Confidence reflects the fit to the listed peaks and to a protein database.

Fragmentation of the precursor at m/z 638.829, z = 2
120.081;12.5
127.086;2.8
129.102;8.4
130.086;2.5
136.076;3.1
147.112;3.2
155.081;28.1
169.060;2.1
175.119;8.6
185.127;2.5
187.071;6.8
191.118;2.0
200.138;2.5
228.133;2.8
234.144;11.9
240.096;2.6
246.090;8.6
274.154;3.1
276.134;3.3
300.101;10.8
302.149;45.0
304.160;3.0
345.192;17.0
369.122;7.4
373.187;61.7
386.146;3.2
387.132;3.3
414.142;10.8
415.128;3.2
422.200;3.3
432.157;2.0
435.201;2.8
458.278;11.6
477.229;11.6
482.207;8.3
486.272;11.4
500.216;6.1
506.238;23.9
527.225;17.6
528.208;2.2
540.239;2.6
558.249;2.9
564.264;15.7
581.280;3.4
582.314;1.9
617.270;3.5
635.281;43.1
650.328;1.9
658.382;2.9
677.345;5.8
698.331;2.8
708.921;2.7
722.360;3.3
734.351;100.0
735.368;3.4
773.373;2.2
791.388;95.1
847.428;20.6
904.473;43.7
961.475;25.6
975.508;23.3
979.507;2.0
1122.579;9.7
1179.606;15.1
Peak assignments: 147.112 y1+ | 234.144 y2+ | 477.229 y5+ | 564.264 y6+ | 677.345 y7+ | 791.388 y9+ | 904.473 y10+ | 975.508 y11+ | 1122.579 y12+ | 1179.606 y13+ | 155.081 b2+ | 302.149 b3+ | 373.187 b4+ | 486.272 b5+ | 129.102 y1-H2O+ | 130.086 y1-NH3+ | 773.373 y9-H2O+ | 127.086 a2+ | 274.154 a3+ | 345.192 a4+ | 458.278 a5+ | 169.060 int GE-H2O | 185.127 int AI | 187.071 int GE | 228.133 int IGG | 276.134 int GFA | 120.081 imm. F
Peptide call: PGFAIGGLSGGESK
Assignment confidence: secure
Alternative assignments: nothing close
Modified residues: none
Share of listed intensity explained: 56%
Backbone bonds with an ion: 10 of 13
Protein match: Queuine tRNA-ribosyltransferase catalytic subunit 1 (QTRT1, Q9BXR0)
Location: 223-236
Residues the ladder does not order: G10-E12

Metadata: Biological source: Homo sapiens. Which fragmentation method? HCD.